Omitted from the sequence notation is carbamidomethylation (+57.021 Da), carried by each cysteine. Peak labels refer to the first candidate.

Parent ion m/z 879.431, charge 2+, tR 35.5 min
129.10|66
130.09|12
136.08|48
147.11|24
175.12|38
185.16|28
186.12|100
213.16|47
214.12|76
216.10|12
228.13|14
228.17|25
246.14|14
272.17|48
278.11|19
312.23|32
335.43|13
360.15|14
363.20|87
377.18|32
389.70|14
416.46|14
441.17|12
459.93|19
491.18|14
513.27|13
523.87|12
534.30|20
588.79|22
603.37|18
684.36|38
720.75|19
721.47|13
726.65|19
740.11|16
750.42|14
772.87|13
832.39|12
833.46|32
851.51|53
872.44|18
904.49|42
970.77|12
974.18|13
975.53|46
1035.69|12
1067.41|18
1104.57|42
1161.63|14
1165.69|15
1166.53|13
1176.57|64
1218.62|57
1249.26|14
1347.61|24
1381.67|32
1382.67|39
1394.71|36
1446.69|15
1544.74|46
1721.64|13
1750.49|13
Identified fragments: immonium Y at 136.08, y1 at 175.12, a2 at 186.12, b2 at 214.12, y2 at 272.17, b3-NH3 at 360.15, b3 at 377.18, int(YYN) at 441.17, y4 at 534.30, y13(2+) at 772.87, y7 at 833.46, y8 at 904.49, y9 at 975.53, y10 at 1104.57, y11 at 1218.62, y12 at 1381.67, y12+i at 1382.67, y13 at 1544.74
Suggested sequence: NVYYNEAAGNKYVPR
Posterior probability: 0.99
Alternative assignments: none
PTMs: none | Molecular formula: C79H116N22O24 | Calculated monoisotopic mass: 1756.8533 Da | Explained intensity: 43% | Protein: Tubulin beta-2A chain (TUBB2A, Q13885) | Organism: Homo sapiens | Observed mass: 1756.847 Da

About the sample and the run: The sample under study is from Homo sapiens. Dissociation method: HCD.